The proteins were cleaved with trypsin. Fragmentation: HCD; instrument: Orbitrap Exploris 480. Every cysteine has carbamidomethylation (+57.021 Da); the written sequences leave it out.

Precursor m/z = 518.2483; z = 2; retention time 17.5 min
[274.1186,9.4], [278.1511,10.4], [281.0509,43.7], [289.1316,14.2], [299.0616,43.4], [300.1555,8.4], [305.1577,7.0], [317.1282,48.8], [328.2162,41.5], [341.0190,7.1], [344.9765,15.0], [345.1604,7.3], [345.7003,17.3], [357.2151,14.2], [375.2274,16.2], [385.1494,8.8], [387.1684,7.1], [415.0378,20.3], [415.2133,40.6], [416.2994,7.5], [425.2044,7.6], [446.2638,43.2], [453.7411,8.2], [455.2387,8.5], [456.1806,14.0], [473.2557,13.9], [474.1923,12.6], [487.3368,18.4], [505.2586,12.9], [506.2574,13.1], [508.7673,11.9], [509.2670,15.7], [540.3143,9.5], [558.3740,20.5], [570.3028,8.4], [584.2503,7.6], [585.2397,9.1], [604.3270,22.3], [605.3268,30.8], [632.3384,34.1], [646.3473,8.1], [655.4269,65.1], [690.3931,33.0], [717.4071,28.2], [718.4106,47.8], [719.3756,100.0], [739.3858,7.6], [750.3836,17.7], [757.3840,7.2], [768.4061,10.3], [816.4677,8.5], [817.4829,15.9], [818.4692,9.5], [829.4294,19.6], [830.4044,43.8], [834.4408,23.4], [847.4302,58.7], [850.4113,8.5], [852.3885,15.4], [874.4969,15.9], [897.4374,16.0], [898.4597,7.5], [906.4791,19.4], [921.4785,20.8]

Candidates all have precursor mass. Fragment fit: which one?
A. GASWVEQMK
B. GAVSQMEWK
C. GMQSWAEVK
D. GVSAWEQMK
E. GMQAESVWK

Answer: C, GMQSWAEVK. Number of matched b and y ions: 1 for A, 0 for B, 6 for C, 1 for D and 3 for E.

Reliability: 99%
Annotation:
m/z 719.3756: y6
m/z 847.4302: y7
m/z 317.1282: b3
m/z 830.4044: y7-NH3
m/z 446.2638: y4
m/z 415.2133: y7-H2O^2
m/z 632.3384: y5
m/z 829.4294: y7-H2O
m/z 375.2274: y3
m/z 289.1316: a3
m/z 357.2151: y3-H2O
m/z 300.1555: int AEV
m/z 387.1684: int WAE